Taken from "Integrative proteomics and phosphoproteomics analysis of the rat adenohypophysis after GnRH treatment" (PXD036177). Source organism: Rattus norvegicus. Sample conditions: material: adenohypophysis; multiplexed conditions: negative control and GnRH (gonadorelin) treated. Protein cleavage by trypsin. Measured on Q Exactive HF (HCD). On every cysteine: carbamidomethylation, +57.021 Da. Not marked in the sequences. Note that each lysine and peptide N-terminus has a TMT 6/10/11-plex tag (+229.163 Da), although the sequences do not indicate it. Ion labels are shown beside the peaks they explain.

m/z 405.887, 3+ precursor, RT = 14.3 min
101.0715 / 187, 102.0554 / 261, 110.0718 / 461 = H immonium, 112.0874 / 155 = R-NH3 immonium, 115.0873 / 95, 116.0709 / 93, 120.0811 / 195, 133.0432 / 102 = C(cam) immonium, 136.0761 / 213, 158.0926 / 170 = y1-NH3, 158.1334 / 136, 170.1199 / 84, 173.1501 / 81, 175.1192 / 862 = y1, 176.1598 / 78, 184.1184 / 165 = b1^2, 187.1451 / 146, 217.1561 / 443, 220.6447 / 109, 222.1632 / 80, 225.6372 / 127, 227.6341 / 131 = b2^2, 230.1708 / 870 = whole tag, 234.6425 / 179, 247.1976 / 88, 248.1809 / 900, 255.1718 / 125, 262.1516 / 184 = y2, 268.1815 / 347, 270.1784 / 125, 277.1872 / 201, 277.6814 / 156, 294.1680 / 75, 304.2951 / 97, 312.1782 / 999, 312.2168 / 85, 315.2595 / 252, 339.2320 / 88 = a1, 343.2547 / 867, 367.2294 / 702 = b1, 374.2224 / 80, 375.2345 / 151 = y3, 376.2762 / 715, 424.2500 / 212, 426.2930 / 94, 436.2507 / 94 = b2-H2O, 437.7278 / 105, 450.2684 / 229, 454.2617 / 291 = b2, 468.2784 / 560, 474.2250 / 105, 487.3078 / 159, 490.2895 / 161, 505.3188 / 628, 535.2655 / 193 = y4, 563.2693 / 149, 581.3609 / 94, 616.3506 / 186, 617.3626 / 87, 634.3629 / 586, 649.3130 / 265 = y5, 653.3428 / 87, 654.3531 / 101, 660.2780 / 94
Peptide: HSLNCLSR (prob. 0.95)
Modified residues: only the fixed ones
Elemental formula: C47[13C]4H87N16[15N]O15S
Calculated monoisotopic mass: 1214.6393 Da
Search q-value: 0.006
Protein match: Glutathione S-transferase LANCL1 (Lancl1, Q9QX69)
Position in protein: 94-101
Protein's organism: Rattus norvegicus
Residues the ladder does not order: none